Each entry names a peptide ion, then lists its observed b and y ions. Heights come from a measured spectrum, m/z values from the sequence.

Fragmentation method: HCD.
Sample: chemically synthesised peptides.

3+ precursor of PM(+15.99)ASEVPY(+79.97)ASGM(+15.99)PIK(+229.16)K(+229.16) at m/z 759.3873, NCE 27
245.095	260	b2
316.133	170	b3
367.270	10	y2++
376.276	80	y1
403.165	80	b4
472.339	100	y4++
532.207	210	b5
574.367	30	y6++
631.276	350	b6
653.402	30	y8++
823.443	999	y10++
872.977	210	y11++
943.670	20	y4
981.015	70	y13++
1016.533	80	y14++

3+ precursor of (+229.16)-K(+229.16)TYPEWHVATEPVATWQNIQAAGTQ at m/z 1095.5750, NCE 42
147.076	519	y1
248.124	210	y2
294.218	10	b1++
305.146	50	y3
344.742	40	b2++
426.273	140	b3++
447.220	30	y5
474.800	20	b4++
539.321	549	b5++
575.278	10	y6
587.428	190	b1
632.361	529	b6++
688.476	130	b2
700.890	999	b7++
750.424	340	b8++
785.943	240	b9++
836.467	50	b10++
851.539	190	b3
900.988	160	b11++
949.514	30	b12++
999.048	30	b13++
1034.567	20	b14++
1077.635	210	b5
1263.714	160	b6
1400.773	40	b7
1499.841	10	b8

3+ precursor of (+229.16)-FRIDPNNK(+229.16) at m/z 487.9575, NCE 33
267.173	20	b2++
351.211	20	y4++
376.276	20	y1
381.229	999	b4++
490.319	30	y2
604.362	20	y3
701.414	230	y4
761.451	10	b4

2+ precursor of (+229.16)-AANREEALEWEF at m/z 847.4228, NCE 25
295.129	30	y2
301.207	30	b1
372.244	20	b2
450.740	50	b6++
481.208	70	y3
542.801	60	b8++
607.322	430	b9++
700.362	390	b10++
764.883	999	b11++
771.431	30	b5
900.474	40	b6
971.511	40	b7
1084.595	90	b8
1213.637	170	b9
1393.638	20	y11
1399.717	40	b10

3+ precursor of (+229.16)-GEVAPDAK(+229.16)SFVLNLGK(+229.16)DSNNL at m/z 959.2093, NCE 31
416.234	333	b2
515.303	333	b3
586.340	666	b4
613.861	333	b8++
657.377	333	b9++
730.911	500	b10++
780.445	833	b11++
798.419	999	b6
836.987	500	b12++
894.009	666	b13++
950.551	333	b14++
976.526	500	y7
1039.604	833	y15++
1089.610	166	y8
1145.644	333	y17++
1203.653	333	y9
1316.737	166	y10

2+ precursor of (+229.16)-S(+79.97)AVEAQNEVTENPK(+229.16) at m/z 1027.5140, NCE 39
376.276	270	y1
397.169	110	b1
468.206	30	b2
473.328	999	y2
567.274	110	b3
587.371	180	y3
696.317	90	b4
716.414	70	y4
767.354	50	b5
817.462	150	y5
916.530	60	y6
1159.616	40	y8

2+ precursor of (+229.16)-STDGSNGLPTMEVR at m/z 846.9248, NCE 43
175.119	989	y1
274.187	999	y2
317.202	360	b1
403.230	80	y3
418.250	140	b2
533.277	649	b3
534.270	240	y4
590.298	150	b4
677.330	150	b5
732.371	230	y6
791.373	260	b6
848.395	749	b7
902.476	80	y8
961.479	220	b8
1160.573	320	y11

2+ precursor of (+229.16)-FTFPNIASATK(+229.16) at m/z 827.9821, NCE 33
376.276	210	y1
377.239	410	b1
477.323	210	y2
478.286	529	b2
515.808	50	y8++
548.361	160	y3
589.343	40	y9++
625.355	799	b3
635.393	300	y4
706.430	350	y5
722.407	20	b4
836.450	170	b5
933.557	80	y7
949.534	160	b6
1020.572	160	b7
1030.609	999	y8
1107.604	70	b8
1177.678	220	y9
1178.641	70	b9
1278.725	260	y10
1279.688	60	b10

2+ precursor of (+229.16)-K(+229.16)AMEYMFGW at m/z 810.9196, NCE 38
205.097	190	y1
262.119	190	y2
409.187	30	y3
459.778	889	b4++
541.309	999	b5++
587.428	100	b1
606.830	509	b6++
658.465	60	b2
680.364	110	b7++
708.875	70	b8++
789.506	50	b3
918.548	230	b4
1081.612	200	b5
1212.652	90	b6
1359.721	10	b7

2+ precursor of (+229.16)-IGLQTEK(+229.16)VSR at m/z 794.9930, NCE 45
175.119	849	y1
262.151	220	y2
343.254	689	b1
361.219	150	y3
400.276	999	b2
513.360	380	b3
614.887	90	b7++
641.418	420	b4
718.477	500	y4
742.466	210	b5
847.520	120	y5
871.509	300	b6
948.568	180	y6
1076.626	150	y7
1189.710	120	y8
1246.732	470	y9